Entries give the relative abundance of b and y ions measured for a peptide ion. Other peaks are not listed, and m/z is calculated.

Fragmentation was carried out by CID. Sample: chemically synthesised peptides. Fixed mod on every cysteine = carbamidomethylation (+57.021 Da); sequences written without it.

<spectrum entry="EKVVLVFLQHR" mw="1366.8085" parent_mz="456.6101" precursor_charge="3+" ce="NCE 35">
<masses>129.576 156.593 175.119 179.110 220.622 258.145 277.164 285.186 312.178 334.721 350.698 357.213 400.232 408.255 440.236 456.282 456.774 464.797 506.309 528.826 553.320 555.843 569.366 597.356 619.890 668.434 700.389 799.457 815.503 912.541 928.587 1011.610 1056.645 1110.678</masses>
<heights>2 2 11 1 3 2 25 1 39 1 89 3 28 5 82 1 6 1 36 1 58 100 3 8 3 4 59 11 4 2 1 1 1 1</heights>
<annotation>"b(2)²⁺" "y(2)²⁺" "y(1)" "b(3)²⁺" "y(3)²⁺" "b(2)" "y(4)²⁺" "b(5)²⁺" "y(2)" "b(6)²⁺" "y(5)²⁺" "b(3)" "y(6)²⁺" "b(7)²⁺" "y(3)" "b(4)" "y(7)²⁺" "b(8)²⁺" "y(8)²⁺" "b(9)²⁺" "y(4)" "y(9)²⁺" "b(5)" "b(10)²⁺" "y(10)²⁺" "b(6)" "y(5)" "y(6)" "b(7)" "y(7)" "b(8)" "y(8)" "b(9)" "y(9)"</annotation>
</spectrum>

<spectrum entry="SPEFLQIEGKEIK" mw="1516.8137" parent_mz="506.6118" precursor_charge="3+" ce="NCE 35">
<masses>147.113 185.092 195.123 259.171 260.197 287.682 314.135 352.203 389.239 408.745 461.203 472.774 517.334 529.316 565.298 574.287 574.356 602.850 629.819 667.372 686.361 702.346 703.398 715.898 815.430 816.483 944.472 944.541 1001.494 1057.625 1129.589 1204.694 1258.631</masses>
<heights>3 9 1 2 9 3 8 5 4 12 14 16 3 22 5 17 17 59 13 100 8 15 16 16 4 9 2 2 1 1 1 1 1</heights>
<annotation>"y(1)" "b(2)" "y(3)²⁺" "y(4)²⁺" "y(2)" "y(5)²⁺" "b(3)" "y(6)²⁺" "y(3)" "y(7)²⁺" "b(4)" "y(8)²⁺" "y(4)" "y(9)²⁺" "b(10)²⁺" "b(5)" "y(5)" "y(10)²⁺" "b(11)²⁺" "y(11)²⁺" "b(12)²⁺" "b(6)" "y(6)" "y(12)²⁺" "b(7)" "y(7)" "b(8)" "y(8)" "b(9)" "y(9)" "b(10)" "y(10)" "b(11)"</annotation>
</spectrum>

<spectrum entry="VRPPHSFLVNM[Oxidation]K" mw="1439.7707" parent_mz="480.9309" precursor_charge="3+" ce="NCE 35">
<masses>147.113 177.118 204.599 254.133 256.177 294.148 294.174 310.675 337.690 353.230 384.210 408.191 411.224 427.726 450.282 467.767 496.255 507.260 517.301 574.322 587.341 593.308 620.344 647.840 671.358 674.373 767.412 821.442 854.444 934.526 991.503 1033.594 1088.556 1147.637</masses>
<heights>3 1 1 1 25 100 100 4 66 7 5 24 34 17 8 56 7 59 20 15 52 45 72 28 51 4 36 3 53 1 1 1 1 1</heights>
<annotation>"y(1)" "b(3)²⁺" "y(3)²⁺" "y(4)²⁺" "b(2)" "y(2)" "b(5)²⁺" "y(5)²⁺" "b(6)²⁺" "b(3)" "y(6)²⁺" "y(3)" "b(7)²⁺" "y(7)²⁺" "b(4)" "b(8)²⁺" "y(8)²⁺" "y(4)" "b(9)²⁺" "b(10)²⁺" "b(5)" "y(10)²⁺" "y(5)" "b(11)²⁺" "y(11)²⁺" "b(6)" "y(6)" "b(7)" "y(7)" "b(8)" "y(8)" "b(9)" "y(9)" "b(10)"</annotation>
</spectrum>

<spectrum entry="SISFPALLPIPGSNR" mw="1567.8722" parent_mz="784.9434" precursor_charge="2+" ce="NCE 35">
<masses>288.155 289.162 370.706 376.194 427.248 433.215 435.224 483.790 530.268 532.277 567.835 603.314 641.369 643.352 684.885 716.398 740.405 741.427 829.482 853.489 926.535 966.573 1037.610 1039.619 1134.663 1136.671 1193.693 1280.725 1281.731 1368.763 1394.768</masses>
<heights>1 1 1 1 1 1 1 1 55 1 15 1 9 1 5 6 100 29 7 32 1 7 3 19 35 1 1 1 1 1 1</heights>
<annotation>"b(3)" "y(2)" "y(7)²⁺" "y(3)" "y(8)²⁺" "y(4)" "b(4)" "y(9)²⁺" "y(5)" "b(5)" "y(11)²⁺" "b(6)" "y(12)²⁺" "y(6)" "y(13)²⁺" "b(7)" "y(7)" "y(14)²⁺" "b(8)" "y(8)" "b(9)" "y(9)" "y(10)" "b(10)" "y(11)" "b(11)" "b(12)" "b(13)" "y(12)" "y(13)" "b(14)"</annotation>
</spectrum>

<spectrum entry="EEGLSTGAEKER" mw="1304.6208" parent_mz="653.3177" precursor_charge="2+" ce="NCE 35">
<masses>259.092 304.162 316.114 395.706 429.198 432.257 439.222 495.764 501.741 516.230 524.275 561.299 588.796 617.278 632.336 674.299 689.358 745.336 790.405 874.379 877.437 990.521 1002.474 1047.543 1131.516 1176.585</masses>
<heights>4 9 8 3 5 27 16 4 1 3 80 15 26 6 14 1 55 1 47 3 100 3 2 16 9 1</heights>
<annotation>"b(2)" "y(2)" "b(3)" "y(7)²⁺" "b(4)" "y(3)" "y(8)²⁺" "y(9)²⁺" "b(10)²⁺" "b(5)" "y(10)²⁺" "y(4)" "y(11)²⁺" "b(6)" "y(5)" "b(7)" "y(6)" "b(8)" "y(7)" "b(9)" "y(8)" "y(9)" "b(10)" "y(10)" "b(11)" "y(11)"</annotation>
</spectrum>

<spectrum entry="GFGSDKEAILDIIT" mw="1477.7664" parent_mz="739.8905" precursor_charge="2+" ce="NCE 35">
<masses>233.150 262.119 346.234 349.151 361.161 453.222 461.261 464.178 508.305 509.764 565.819 567.277 574.345 592.273 623.819 680.361 687.429 711.380 721.315 758.466 792.352 887.508 905.436 1015.603 1018.520 1130.630 1133.547 1217.662 1246.631 1274.684 1359.715</masses>
<heights>3 1 1 1 1 1 2 1 1 1 1 29 5 1 100 67 2 1 2 1 4 1 12 1 12 1 13 1 22 1 1</heights>
<annotation>"y(2)" "b(3)" "y(3)" "b(4)" "b(7)²⁺" "b(9)²⁺" "y(4)" "b(5)" "y(9)²⁺" "b(10)²⁺" "y(10)²⁺" "b(11)²⁺" "y(5)" "b(6)" "b(12)²⁺" "b(13)²⁺" "y(6)" "y(13)²⁺" "b(7)" "y(7)" "b(8)" "y(8)" "b(9)" "y(9)" "b(10)" "y(10)" "b(11)" "y(11)" "b(12)" "y(12)" "b(13)"</annotation>
</spectrum>

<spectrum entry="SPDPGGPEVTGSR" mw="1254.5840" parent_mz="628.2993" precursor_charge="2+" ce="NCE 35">
<masses>185.092 262.151 300.119 319.172 373.196 397.172 401.706 420.220 430.217 454.193 478.743 511.215 519.289 536.257 584.783 608.267 648.331 737.310 745.384 802.405 836.378 859.427 937.426 956.480 994.448 1071.506 1081.480 1168.559</masses>
<heights>3 1 28 5 2 1 1 16 1 4 100 8 9 31 11 1 2 2 28 18 6 17 2 80 1 13 1 1</heights>
<annotation>"b(2)" "y(2)" "b(3)" "y(3)" "y(7)²⁺" "b(4)" "y(8)²⁺" "y(4)" "y(9)²⁺" "b(5)" "y(10)²⁺" "b(6)" "y(5)" "y(11)²⁺" "y(12)²⁺" "b(7)" "y(6)" "b(8)" "y(7)" "y(8)" "b(9)" "y(9)" "b(10)" "y(10)" "b(11)" "y(11)" "b(12)" "y(12)"</annotation>
</spectrum>

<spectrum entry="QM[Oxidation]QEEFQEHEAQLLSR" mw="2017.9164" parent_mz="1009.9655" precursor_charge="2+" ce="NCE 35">
<masses>375.235 404.160 477.262 488.319 533.202 602.240 616.378 662.245 687.415 702.280 743.868 766.310 808.389 809.313 816.457 822.852 872.418 879.394 937.372 953.516 1066.415 1082.559 1203.474 1210.617 1332.516 1357.686 1403.553 1486.729 1531.612 1615.771 1644.696 1743.830 1757.780 1844.812</masses>
<heights>26 1 1 30 5 5 39 6 75 2 14 41 12 5 47 3 23 11 4 100 11 51 5 24 6 38 4 25 10 14 7 6 8 1</heights>
<annotation>"y(3)" "b(3)" "y(8)²⁺" "y(4)" "b(4)" "b(9)²⁺" "y(5)" "b(5)" "y(6)" "b(11)²⁺" "y(12)²⁺" "b(12)²⁺" "y(13)²⁺" "b(6)" "y(7)" "b(13)²⁺" "y(14)²⁺" "b(14)²⁺" "b(7)" "y(8)" "b(8)" "y(9)" "b(9)" "y(10)" "b(10)" "y(11)" "b(11)" "y(12)" "b(12)" "y(13)" "b(13)" "y(14)" "b(14)" "b(15)"</annotation>
</spectrum>